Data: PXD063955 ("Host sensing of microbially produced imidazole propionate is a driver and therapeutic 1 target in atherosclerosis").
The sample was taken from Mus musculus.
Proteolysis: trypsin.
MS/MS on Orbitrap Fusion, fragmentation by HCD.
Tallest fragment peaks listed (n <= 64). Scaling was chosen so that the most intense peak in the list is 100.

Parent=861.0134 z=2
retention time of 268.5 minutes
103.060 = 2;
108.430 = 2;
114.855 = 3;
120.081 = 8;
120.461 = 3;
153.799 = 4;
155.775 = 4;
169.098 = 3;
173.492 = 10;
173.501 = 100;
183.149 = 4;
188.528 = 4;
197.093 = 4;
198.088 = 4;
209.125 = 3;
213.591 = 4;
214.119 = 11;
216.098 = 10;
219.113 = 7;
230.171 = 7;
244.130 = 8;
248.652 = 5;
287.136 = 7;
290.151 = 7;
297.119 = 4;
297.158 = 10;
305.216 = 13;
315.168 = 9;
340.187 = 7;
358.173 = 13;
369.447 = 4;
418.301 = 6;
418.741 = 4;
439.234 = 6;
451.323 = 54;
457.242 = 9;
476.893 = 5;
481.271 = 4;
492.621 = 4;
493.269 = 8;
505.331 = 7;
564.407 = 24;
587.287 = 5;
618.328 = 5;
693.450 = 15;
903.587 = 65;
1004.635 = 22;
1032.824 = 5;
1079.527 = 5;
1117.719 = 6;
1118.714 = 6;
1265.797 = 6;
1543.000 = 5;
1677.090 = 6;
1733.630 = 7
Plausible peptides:
#1 VNTAAFLTPLELK[TMTpro], 99%
Formula: C74[13C]7H134N16[15N]2O22
Calculated monoisotopic mass: 1720.0096 Da
Error: +1.6 ppm
Matched intensity: 57%
Bonds covered: 9 of 12
Annotated peaks: 451.323 y1; 564.407 y2; 693.450 y3; 903.587 y5; 1004.635 y6; 1117.719 y7; 214.119 b2; 315.168 b3; 457.242 b5; 197.093 b2-NH3; 297.158 b3-H2O; 439.234 b5-H2O; 587.287 b6-NH3; 198.088 int. NT-H2O; 216.098 int. NT; 219.113 int. AF; 244.130 int. TAA; 287.136 int. NTA; 290.151 int. AAF; 340.187 int. PLE; 358.173 int. NTAA; 120.081 immonium F; 305.216 whole tag; 1118.714 y7+i